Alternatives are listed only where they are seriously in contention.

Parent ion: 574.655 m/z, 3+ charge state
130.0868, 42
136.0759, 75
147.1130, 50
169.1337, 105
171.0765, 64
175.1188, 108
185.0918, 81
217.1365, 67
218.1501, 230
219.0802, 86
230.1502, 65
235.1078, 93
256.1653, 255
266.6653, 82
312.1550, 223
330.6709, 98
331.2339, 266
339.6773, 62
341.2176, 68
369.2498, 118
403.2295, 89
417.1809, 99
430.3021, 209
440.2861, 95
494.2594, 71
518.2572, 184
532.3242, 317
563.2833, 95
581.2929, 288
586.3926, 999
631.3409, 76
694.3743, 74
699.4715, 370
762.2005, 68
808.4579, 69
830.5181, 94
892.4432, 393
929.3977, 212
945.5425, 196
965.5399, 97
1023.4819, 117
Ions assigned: 130.0868 = y1-NH3; 136.0759 = Y immonium; 147.1130 = y1; 185.0918 = internal SP; 218.1501 = y2; 230.1502 = b2; 256.1653 = internal GVV; 312.1550 = internal PVD; 330.6709 = b6-H2O^2; 331.2339 = y3; 339.6773 = b6^2; 369.2498 = internal LGVV; 417.1809 = internal DMLG; 430.3021 = y4; 494.2594 = b4; 563.2833 = b5-H2O; 581.2929 = b5; 586.3926 = y6; 699.4715 = y7; 830.5181 = y8; 892.4432 = b8; 945.5425 = y9; 1023.4819 = b9
Possible identities:
1. TKYTSPVDMLGVVLAK (99%)
Modified residues: none
Calculated monoisotopic mass: 1720.9433 Da
Matched intensity: 70%
Species: Mus musculus
Precursor neutral mass: 1720.943 Da
Residues whose order the peaks leave open: T1-K2, Y3-T4, G11-V12

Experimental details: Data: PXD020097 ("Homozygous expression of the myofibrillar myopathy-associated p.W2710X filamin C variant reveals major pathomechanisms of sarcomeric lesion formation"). This one is from Mus musculus. Experimental condition: material: soleus muscle fiber sarcoplasm, laser-microdissected; extract: tryptic digest. Digest: trypsin. Note that the instrument was Q Exactive.